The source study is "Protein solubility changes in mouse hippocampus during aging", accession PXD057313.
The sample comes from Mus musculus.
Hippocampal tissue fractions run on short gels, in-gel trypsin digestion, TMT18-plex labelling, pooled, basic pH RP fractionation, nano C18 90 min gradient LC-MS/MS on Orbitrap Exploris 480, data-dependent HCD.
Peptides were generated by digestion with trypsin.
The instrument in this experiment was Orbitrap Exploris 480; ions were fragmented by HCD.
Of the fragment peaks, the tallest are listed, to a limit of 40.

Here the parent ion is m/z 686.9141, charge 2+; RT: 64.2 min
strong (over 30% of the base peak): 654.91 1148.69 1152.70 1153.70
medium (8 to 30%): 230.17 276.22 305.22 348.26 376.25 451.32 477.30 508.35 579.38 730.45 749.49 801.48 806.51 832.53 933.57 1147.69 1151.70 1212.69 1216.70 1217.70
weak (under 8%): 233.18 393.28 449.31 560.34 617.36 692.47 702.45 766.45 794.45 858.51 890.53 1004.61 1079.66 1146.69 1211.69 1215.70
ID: [TMTpro]-ATM[Oxidation]GLAGK[TMTpro] (confidence 99%)
PTMs: a TMTpro tag on the N-terminus, oxidation on M3 and a TMTpro tag on K8
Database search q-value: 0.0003
Protein: Alpha-1,3/1,6-mannosyltransferase ALG2 (Alg2, Q9DBE8)
Protein positions: 384-391
Organism: Mus musculus
Order not shown by the fragments: none
Fragment assignments: 305.22: intact tag | 348.26: a1 | 376.25: b1 | 449.31: a2 | 451.32: y1 | 477.30: b2 | 508.35: y2 | 560.34: b3-CH4SO | 579.38: y3 | 617.36: b4-CH4SO | 654.91: precursor-CH4SO^2 | 692.47: y4 | 730.45: b5-CH4SO | 749.49: y5 | 766.45: a5 | 794.45: b5 | 801.48: b6-CH4SO | 832.53: y6-CH4SO | 858.51: b7-CH4SO | 933.57: y7-CH4SO